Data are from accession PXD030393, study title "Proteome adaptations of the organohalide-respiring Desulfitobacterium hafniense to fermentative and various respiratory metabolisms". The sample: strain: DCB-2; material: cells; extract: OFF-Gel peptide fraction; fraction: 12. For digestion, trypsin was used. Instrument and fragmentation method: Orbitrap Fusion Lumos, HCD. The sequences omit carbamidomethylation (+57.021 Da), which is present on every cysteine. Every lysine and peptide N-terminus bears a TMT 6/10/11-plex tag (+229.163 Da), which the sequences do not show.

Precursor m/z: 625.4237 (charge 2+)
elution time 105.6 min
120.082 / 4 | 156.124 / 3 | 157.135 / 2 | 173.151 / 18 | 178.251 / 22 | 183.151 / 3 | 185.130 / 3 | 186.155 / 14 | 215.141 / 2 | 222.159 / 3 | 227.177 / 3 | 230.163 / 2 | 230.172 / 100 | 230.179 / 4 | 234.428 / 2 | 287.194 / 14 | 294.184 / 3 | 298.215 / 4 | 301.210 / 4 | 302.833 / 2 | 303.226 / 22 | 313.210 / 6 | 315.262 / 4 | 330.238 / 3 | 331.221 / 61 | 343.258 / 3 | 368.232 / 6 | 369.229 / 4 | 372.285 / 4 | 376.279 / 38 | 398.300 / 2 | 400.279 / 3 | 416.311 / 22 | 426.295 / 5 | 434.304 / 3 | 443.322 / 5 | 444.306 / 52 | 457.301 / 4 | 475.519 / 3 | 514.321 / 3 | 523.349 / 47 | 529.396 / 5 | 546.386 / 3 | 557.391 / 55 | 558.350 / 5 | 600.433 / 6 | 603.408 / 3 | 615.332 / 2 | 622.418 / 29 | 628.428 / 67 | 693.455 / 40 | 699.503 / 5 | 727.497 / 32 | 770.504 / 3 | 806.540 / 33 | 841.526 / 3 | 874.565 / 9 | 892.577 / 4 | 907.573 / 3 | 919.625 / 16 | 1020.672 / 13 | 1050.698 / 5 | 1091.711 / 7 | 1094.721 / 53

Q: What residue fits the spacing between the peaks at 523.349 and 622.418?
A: A gap of 99.069 fits valine (V), residue mass 99.068.

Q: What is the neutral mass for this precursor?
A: 1248.833 Da [(m/z − 1.00728) × 2].

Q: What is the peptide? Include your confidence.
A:
#1 TILAVFK, 0.99

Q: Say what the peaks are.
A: y1 at 376.28, y2 at 523.35, y3 at 622.42, y4 at 693.46, y5 at 806.54, y6 at 919.63, b1 at 331.22, b2 at 444.31, b3 at 557.39, b4 at 628.43, b5 at 727.50, b6 at 874.57, b2-H2O at 426.30, a1 at 303.23, a2 at 416.31, a3 at 529.40, a4 at 600.43, a5 at 699.50, internal LA-CO at 157.14, internal LA at 185.13, internal IL at 227.18, internal ILA at 298.22, immonium F at 120.08, cleaved tag at 230.17

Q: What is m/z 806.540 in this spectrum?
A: That peak, m/z 806.540, is y5: the last 5 residues (LAVFK), charge 1+.